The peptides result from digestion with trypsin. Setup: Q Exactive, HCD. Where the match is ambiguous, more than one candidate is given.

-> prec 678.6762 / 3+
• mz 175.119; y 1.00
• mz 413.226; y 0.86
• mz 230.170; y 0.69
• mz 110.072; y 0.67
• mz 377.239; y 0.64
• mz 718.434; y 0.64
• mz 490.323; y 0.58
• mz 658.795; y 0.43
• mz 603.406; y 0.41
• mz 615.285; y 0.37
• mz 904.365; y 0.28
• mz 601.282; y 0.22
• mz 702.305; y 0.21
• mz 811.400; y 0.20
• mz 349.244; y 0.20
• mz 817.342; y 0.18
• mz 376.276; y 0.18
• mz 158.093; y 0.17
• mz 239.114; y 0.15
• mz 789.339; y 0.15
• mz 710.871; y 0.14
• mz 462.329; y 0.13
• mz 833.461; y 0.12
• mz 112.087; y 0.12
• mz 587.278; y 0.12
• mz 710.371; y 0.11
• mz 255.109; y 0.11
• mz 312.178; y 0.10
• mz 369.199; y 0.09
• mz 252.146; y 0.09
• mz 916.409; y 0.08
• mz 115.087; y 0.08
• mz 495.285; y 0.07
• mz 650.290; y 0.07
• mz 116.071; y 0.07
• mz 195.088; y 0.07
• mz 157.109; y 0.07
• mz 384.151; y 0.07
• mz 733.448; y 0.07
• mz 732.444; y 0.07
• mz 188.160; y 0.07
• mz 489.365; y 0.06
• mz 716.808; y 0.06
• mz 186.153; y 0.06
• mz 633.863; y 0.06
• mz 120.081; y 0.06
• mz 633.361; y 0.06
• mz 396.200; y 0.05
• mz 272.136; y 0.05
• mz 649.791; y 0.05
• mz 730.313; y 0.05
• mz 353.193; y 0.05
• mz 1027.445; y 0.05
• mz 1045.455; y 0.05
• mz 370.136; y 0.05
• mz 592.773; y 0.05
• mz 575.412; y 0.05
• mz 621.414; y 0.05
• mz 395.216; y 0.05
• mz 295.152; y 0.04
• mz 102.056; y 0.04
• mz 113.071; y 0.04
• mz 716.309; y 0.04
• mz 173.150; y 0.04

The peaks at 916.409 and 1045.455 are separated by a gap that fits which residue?
Gap 129.046: glutamate (E), residue mass 129.043.

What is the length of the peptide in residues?
Number of residues: 15.

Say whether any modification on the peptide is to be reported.
Yes (a TMT 6/10/11-plex tag on the N-terminus and deamidation on N4).

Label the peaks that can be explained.
175.119: y_1, 312.178: y_2, 413.226: y_3, 615.285: y_5, 730.313: y_6, 817.342: y_7, 916.409: y_8, 1045.455: y_9, 601.282: y_10(2+), 658.795: y_11(2+), 716.309: y_12(2+), 377.239: b_1, 490.323: b_2, 603.406: b_3, 718.434: b_4, 833.461: b_5, 495.285: b_6(2+), 710.371: b_10(2+), 811.400: b_12(2+), 157.109: y_1-H2O, 158.093: y_1-NH3, 295.152: y_2-NH3, 395.216: y_3-H2O, 396.200: y_3-NH3, 1027.445: y_9-H2O, 592.773: y_10-NH3(2+), 649.791: y_11-H2O(2+), 349.244: a_1, 462.329: a_2, 575.412: a_3, 239.114: internal TH, 272.136: internal DR, 102.056: imm(E), 110.072: imm(H), 112.087: imm(R-NH3), 120.081: imm(F), 230.170: intact tag, 650.290: y_11-H2O(2+) 13C, 710.871: b_10(2+) 13C, 716.808: y_12(2+) 13C

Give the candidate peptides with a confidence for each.
(+229.16)-FIIN(+0.98)DREVSDSDTHR (prob. 99%)

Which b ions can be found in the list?
b1, b2, b3, b4, b5, b6, b10 and b12.